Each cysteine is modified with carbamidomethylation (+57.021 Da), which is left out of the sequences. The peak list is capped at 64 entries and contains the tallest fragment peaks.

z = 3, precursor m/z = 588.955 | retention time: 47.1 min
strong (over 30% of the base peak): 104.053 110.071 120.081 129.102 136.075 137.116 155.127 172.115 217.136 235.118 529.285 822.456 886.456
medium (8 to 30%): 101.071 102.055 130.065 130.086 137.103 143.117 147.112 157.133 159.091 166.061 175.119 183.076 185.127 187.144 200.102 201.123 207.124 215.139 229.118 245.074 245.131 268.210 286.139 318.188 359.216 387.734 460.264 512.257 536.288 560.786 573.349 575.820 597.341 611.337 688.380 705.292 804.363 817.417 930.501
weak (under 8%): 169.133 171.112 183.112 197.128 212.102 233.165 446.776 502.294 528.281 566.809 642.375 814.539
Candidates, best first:
1. MLDGLDPHPM[+15.9949]LPNYK[+8.0142]: 0.98
Formula: C72[13C]6H121N17[15N]2O23S2
Calculated monoisotopic mass: 1763.8466 Da
Bonds covered: 9 of 14
Species: Homo sapiens
Annotation: [(104.05, "imm. M"), (110.07, "imm. H"), (136.08, "imm. Y"), (137.12, "y1-18"), (155.13, "y1"), (217.14, "a2"), (245.13, "b2"), (286.14, "int LDG"), (318.19, "y2"), (512.26, "y8^2"), (529.29, "y4"), (560.79, "y9^2"), (642.38, "y5"), (817.42, "y14^2"), (822.46, "y7-64"), (886.46, "y7")]

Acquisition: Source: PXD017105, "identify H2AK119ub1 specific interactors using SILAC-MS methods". The sample was sourced from Homo sapiens. Protease: trypsin. The instrument in this experiment was Q Exactive; ions were fragmented by HCD.